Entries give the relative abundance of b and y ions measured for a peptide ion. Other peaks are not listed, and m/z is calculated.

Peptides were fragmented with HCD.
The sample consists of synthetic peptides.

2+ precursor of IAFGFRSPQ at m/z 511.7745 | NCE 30
peak_mz:838.42 | I:100 | annotation:y7
peak_mz:691.35 | I:75 | annotation:y6
peak_mz:185.13 | I:47 | annotation:b2
peak_mz:909.46 | I:40 | annotation:y8
peak_mz:419.71 | I:31 | annotation:y7^2+
peak_mz:634.33 | I:19 | annotation:y5
peak_mz:244.13 | I:9 | annotation:y2
peak_mz:487.26 | I:9 | annotation:y4
peak_mz:147.08 | I:6 | annotation:y1
peak_mz:331.16 | I:3 | annotation:y3
peak_mz:779.42 | I:3 | annotation:b7
peak_mz:332.20 | I:2 | annotation:b3
peak_mz:346.18 | I:2 | annotation:y6^2+
peak_mz:455.23 | I:2 | annotation:y8^2+

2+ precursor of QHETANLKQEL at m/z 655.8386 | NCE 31
peak_mz:794.38 | I:100 | annotation:b7
peak_mz:517.30 | I:94 | annotation:y4
peak_mz:266.12 | I:91 | annotation:b2
peak_mz:1045.55 | I:89 | annotation:y9
peak_mz:395.17 | I:63 | annotation:b3
peak_mz:132.10 | I:57 | annotation:y1
peak_mz:916.51 | I:49 | annotation:y8
peak_mz:389.20 | I:46 | annotation:y3
peak_mz:591.81 | I:43 | annotation:y10^2+
peak_mz:461.74 | I:37 | annotation:b8^2+
peak_mz:744.43 | I:37 | annotation:y6
peak_mz:681.30 | I:29 | annotation:b6

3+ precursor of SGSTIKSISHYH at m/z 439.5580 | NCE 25
peak_mz:586.81 | I:100 | annotation:y10^2+
peak_mz:615.32 | I:85 | annotation:y11^2+
peak_mz:145.06 | I:41 | annotation:b2
peak_mz:156.08 | I:30 | annotation:y1
peak_mz:543.29 | I:28 | annotation:y9^2+
peak_mz:543.23 | I:26 | annotation:y4
peak_mz:436.22 | I:25 | annotation:y7^2+
peak_mz:743.35 | I:21 | annotation:y6
peak_mz:492.77 | I:20 | annotation:y8^2+
peak_mz:319.14 | I:18 | annotation:y2
peak_mz:661.35 | I:14 | annotation:b7
peak_mz:272.12 | I:12 | annotation:y4^2+
peak_mz:456.20 | I:12 | annotation:y3
peak_mz:232.09 | I:9 | annotation:b3
peak_mz:871.44 | I:8 | annotation:y7
peak_mz:372.18 | I:6 | annotation:y6^2+
peak_mz:656.32 | I:6 | annotation:y5
peak_mz:228.60 | I:4 | annotation:y3^2+
peak_mz:499.77 | I:4 | annotation:b10^2+
peak_mz:328.66 | I:3 | annotation:y5^2+
peak_mz:446.22 | I:3 | annotation:b5
peak_mz:574.32 | I:3 | annotation:b6
peak_mz:581.30 | I:3 | annotation:b11^2+
peak_mz:333.14 | I:2 | annotation:b4
peak_mz:774.44 | I:2 | annotation:b8
peak_mz:861.47 | I:2 | annotation:b9
peak_mz:331.18 | I:1 | annotation:b7^2+

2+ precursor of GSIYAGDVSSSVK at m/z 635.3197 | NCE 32
peak_mz:778.39 | I:100 | annotation:y8
peak_mz:849.43 | I:97 | annotation:y9
peak_mz:1012.49 | I:70 | annotation:y10
peak_mz:258.14 | I:25 | annotation:b3
peak_mz:606.35 | I:21 | annotation:y6
peak_mz:507.28 | I:18 | annotation:y5
peak_mz:420.25 | I:10 | annotation:y4
peak_mz:721.37 | I:10 | annotation:y7
peak_mz:333.21 | I:7 | annotation:y3
peak_mz:147.11 | I:4 | annotation:y1
peak_mz:421.21 | I:4 | annotation:b4
peak_mz:246.18 | I:3 | annotation:y2
peak_mz:506.75 | I:3 | annotation:y10^2+
peak_mz:145.06 | I:2 | annotation:b2
peak_mz:492.25 | I:2 | annotation:b5
peak_mz:1125.58 | I:2 | annotation:y11

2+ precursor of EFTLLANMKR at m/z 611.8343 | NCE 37
peak_mz:732.42 | I:100 | annotation:y6
peak_mz:619.33 | I:98 | annotation:y5
peak_mz:175.12 | I:85 | annotation:y1
peak_mz:946.55 | I:45 | annotation:y8
peak_mz:277.12 | I:43 | annotation:b2
peak_mz:845.50 | I:43 | annotation:y7
peak_mz:548.30 | I:30 | annotation:y4
peak_mz:378.17 | I:25 | annotation:b3

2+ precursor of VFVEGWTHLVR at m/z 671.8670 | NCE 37
peak_mz:997.52 | I:100 | annotation:y8
peak_mz:247.14 | I:96 | annotation:b2
peak_mz:868.48 | I:89 | annotation:y7
peak_mz:1096.59 | I:70 | annotation:y9
peak_mz:625.38 | I:38 | annotation:y5
peak_mz:175.12 | I:26 | annotation:y1
peak_mz:524.33 | I:23 | annotation:y4
peak_mz:811.46 | I:18 | annotation:y6
peak_mz:387.27 | I:14 | annotation:y3
peak_mz:274.19 | I:11 | annotation:y2
peak_mz:1243.66 | I:8 | annotation:y10
peak_mz:434.74 | I:7 | annotation:y7^2+
peak_mz:499.26 | I:7 | annotation:y8^2+
peak_mz:548.80 | I:6 | annotation:y9^2+
peak_mz:313.19 | I:5 | annotation:y5^2+
peak_mz:346.21 | I:5 | annotation:b3

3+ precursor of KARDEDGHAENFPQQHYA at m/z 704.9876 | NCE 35
peak_mz:455.21 | I:100 | annotation:b8^2+
peak_mz:685.81 | I:99 | annotation:b12^2+
peak_mz:612.27 | I:85 | annotation:b11^2+
peak_mz:490.73 | I:74 | annotation:b9^2+
peak_mz:743.35 | I:56 | annotation:y6
peak_mz:555.25 | I:53 | annotation:b10^2+
peak_mz:390.18 | I:50 | annotation:y3
peak_mz:715.34 | I:45 | annotation:b6
peak_mz:798.36 | I:42 | annotation:b14^2+
peak_mz:862.39 | I:38 | annotation:b15^2+
peak_mz:253.12 | I:24 | annotation:y2
peak_mz:772.36 | I:20 | annotation:b7
peak_mz:909.42 | I:17 | annotation:b8
peak_mz:734.33 | I:14 | annotation:b13^2+
peak_mz:471.27 | I:11 | annotation:b4
peak_mz:518.24 | I:10 | annotation:y4
peak_mz:890.42 | I:9 | annotation:y7
peak_mz:372.18 | I:8 | annotation:y6^2+
peak_mz:1004.46 | I:8 | annotation:y8
peak_mz:600.31 | I:6 | annotation:b5
peak_mz:1133.50 | I:6 | annotation:y9
peak_mz:930.92 | I:5 | annotation:b16^2+
peak_mz:980.45 | I:5 | annotation:b9
peak_mz:1109.50 | I:5 | annotation:b10
peak_mz:1204.54 | I:5 | annotation:y10
peak_mz:356.24 | I:4 | annotation:b3
peak_mz:646.29 | I:4 | annotation:y5
peak_mz:699.81 | I:4 | annotation:y12^2+
peak_mz:1223.54 | I:4 | annotation:b11
peak_mz:1370.61 | I:3 | annotation:b12
peak_mz:445.71 | I:2 | annotation:y7^2+
peak_mz:671.30 | I:1 | annotation:y11^2+